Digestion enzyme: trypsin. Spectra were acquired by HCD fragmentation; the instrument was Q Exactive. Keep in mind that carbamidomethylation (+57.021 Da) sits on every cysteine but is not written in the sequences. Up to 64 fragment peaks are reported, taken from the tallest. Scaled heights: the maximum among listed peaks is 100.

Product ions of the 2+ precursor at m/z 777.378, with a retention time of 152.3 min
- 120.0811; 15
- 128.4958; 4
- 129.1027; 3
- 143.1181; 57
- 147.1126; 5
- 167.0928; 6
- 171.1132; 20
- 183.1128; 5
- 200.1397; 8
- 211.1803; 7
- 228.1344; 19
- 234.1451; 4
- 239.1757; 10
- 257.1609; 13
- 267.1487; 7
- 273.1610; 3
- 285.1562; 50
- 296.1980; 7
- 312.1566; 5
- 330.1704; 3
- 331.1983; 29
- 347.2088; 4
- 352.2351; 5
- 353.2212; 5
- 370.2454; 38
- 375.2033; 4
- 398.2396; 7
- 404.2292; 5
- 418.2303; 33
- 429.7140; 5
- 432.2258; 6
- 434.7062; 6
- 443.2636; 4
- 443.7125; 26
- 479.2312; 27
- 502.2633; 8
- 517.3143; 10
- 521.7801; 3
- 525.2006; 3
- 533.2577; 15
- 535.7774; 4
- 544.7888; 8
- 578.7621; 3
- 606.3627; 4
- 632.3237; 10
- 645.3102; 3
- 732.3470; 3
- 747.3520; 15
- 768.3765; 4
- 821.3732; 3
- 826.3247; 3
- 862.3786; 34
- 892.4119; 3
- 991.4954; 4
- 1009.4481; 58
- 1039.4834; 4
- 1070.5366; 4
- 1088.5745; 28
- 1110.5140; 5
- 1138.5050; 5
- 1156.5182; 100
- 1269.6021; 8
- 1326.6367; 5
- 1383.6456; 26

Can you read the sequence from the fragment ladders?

The precursor appears at m/z 777.378 with charge 2+; its neutral mass is 1552.741 Da.

For the y series, read from the C-terminus and start from water plus a proton (19.018):
y1 147.1126: +128.0948 = K
y2 234.1451: +87.0325 = S
y3 331.1983: +97.0532 = P
y4 418.2303: +87.0320 = S
y5 533.2577: +115.0274 = D
y6 632.3237: +99.0660 = V
y7 747.3520: +115.0283 = D
y8 862.3786: +115.0266 = D
y9 1009.4481: +147.0695 = F
y10 1156.5182: +147.0701 = F
y11 1269.6021: +113.0839 = L/I
y ion 1383.6456: +114.0435 = a mass that would fit N, or G + G
From the final y ion to the whole peptide (MH+): 170.10 = a gap, perhaps A + V, or G + L/I

b ladder, starting at 1.007 for a proton, read from the N-terminus:
b2 171.1132: +170.1059 = a gap, perhaps A + V, or G + L/I
b3 228.1344: +57.0212 = G
b4 285.1562: +57.0218 = G
b5 398.2396: +113.0834 = L/I

These singly charged ions give only part of the sequence: (170.1059 Da)GGLFFDDVDSPSK. Leu and Ile weigh the same, so both are written L.

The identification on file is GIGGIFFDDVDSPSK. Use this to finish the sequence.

GI accounts for the 170.1059 gap (calc. 170.106).
The whole peptide comes to 1552.741 Da, against 1552.741 measured.

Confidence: secure
Interpreted peaks:
* 120.0811 = imm F
* 129.1027 = y1-18
* 143.1181 = a2
* 147.1126 = y1
* 171.1132 = b2
* 200.1397 = a3
* 228.1344 = b3
* 234.1451 = y2
* 257.1609 = a4
* 267.1487 = b4-18
* 285.1562 = b4
* 331.1983 = y3
* 370.2454 = a5
* 375.2033 = GGIF internal
* 398.2396 = b5
* 418.2303 = y4
* 525.2006 = FFDD internal
* 533.2577 = y5
* 578.7621 = y10^2
* 632.3237 = y6
* 747.3520 = y7
* 768.3765 = parent-18^2
* 862.3786 = y8
* 1009.4481 = y9
* 1138.5050 = y10-18
* 1156.5182 = y10
* 1269.6021 = y11
* 1383.6456 = y13